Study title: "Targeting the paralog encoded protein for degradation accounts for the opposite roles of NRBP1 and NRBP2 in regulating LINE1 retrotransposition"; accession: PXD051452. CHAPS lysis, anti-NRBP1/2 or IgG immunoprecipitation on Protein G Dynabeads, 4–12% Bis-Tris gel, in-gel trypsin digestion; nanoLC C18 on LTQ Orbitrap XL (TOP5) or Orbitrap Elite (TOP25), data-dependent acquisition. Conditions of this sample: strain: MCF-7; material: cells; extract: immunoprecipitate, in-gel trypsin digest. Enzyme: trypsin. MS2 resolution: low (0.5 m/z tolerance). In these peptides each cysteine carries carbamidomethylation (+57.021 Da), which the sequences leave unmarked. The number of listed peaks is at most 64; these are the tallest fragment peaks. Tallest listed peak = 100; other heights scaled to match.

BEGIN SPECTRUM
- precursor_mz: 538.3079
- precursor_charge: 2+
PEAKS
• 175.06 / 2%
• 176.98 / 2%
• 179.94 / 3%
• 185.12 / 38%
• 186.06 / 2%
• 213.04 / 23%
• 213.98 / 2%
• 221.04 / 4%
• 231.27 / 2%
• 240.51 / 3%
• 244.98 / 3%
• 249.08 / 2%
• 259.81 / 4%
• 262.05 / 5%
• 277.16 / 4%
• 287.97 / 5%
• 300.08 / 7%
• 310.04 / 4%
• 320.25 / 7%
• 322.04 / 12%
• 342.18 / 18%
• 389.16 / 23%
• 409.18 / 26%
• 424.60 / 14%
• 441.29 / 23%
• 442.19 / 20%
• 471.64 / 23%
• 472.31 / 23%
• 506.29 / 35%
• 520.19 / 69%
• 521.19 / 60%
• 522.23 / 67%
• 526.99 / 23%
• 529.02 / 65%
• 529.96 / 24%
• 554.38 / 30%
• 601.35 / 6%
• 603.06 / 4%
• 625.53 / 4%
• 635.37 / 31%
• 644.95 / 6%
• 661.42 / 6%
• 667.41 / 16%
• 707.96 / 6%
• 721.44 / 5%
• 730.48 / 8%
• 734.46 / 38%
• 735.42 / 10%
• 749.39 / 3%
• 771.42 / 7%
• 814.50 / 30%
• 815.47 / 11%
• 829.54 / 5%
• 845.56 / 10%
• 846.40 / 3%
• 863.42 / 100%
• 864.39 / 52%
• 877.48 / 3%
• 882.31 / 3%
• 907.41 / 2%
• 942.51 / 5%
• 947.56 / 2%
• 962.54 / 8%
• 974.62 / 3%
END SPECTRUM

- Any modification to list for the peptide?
  Yes. Modification entry: oxidation on M7.

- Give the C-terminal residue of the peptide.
  Aspartate, D.

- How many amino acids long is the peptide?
  Number of residues: 9.

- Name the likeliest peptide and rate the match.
  IVEVLLM(+15.99)KD, probability 99%

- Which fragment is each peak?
  - 185.12: a2
- 213.04: b2
- 262.05: y2
- 342.18: b3
- 409.18: y3
- 441.29: b4
- 522.23: y4
- 529.02: parent-H2O++
- 554.38: b5
- 635.37: y5
- 667.41: b6
- 734.46: y6
- 735.42: y6 M+1
- 814.50: b7
- 815.47: b7 M+1
- 863.42: y7
- 864.39: y7 M+1
- 942.51: b8
- 962.54: y8

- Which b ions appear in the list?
  b2, b3, b4, b5, b6, b7 and b8.

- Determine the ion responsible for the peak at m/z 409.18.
  m/z 409.18 represents y3, namely the last 3 residues (MKD), charge 1+.

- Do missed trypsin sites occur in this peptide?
  Cleavage was missed after K8, for a total of 1.

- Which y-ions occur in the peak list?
  y2, y3, y4, y5, y6, y7 and y8.